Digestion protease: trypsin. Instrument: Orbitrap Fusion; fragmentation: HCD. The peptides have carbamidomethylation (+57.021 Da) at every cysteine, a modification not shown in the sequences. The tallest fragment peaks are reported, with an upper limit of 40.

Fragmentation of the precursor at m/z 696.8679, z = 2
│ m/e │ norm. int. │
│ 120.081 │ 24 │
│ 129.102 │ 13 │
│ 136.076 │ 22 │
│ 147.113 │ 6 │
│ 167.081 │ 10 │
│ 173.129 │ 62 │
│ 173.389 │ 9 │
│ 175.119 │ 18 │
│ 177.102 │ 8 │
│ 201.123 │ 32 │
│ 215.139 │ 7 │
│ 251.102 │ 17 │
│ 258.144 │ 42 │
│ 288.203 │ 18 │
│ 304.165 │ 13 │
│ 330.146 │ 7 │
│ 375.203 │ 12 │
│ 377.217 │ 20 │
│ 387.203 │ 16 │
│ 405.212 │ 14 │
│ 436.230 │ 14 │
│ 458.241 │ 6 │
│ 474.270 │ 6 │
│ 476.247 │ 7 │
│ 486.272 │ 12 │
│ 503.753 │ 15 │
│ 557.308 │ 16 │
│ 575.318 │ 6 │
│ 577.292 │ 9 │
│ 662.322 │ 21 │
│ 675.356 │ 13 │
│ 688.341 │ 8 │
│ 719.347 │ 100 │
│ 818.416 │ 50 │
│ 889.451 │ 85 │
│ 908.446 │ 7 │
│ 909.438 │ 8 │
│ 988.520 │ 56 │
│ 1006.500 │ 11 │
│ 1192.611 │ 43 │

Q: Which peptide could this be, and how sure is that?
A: TVGFVAVGPEGGFR (prob. 99%)

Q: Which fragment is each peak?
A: 175.119 [y1 +R] | 436.230 [y4 +GGF] | 662.322 [y6 +PE] | 719.347 [y7 +G] | 818.416 [y8 +V] | 889.451 [y9 +A] | 988.520 [y10 +V] | 1192.611 [y12 +GF] | 201.123 [b2 +TV] | 258.144 [b3 +G] | 405.212 [b4 +F] | 575.318 [b6 +VA] | 387.203 [b4-H2O] | 486.272 [b5-H2O] | 557.308 [b6-H2O] | 173.129 [a2] | 377.217 [a4] | 304.165 [int(VGF)] | 375.203 [int(GFVA)] | 120.081 [imm(F)]

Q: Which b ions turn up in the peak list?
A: b2, b3, b4 and b6.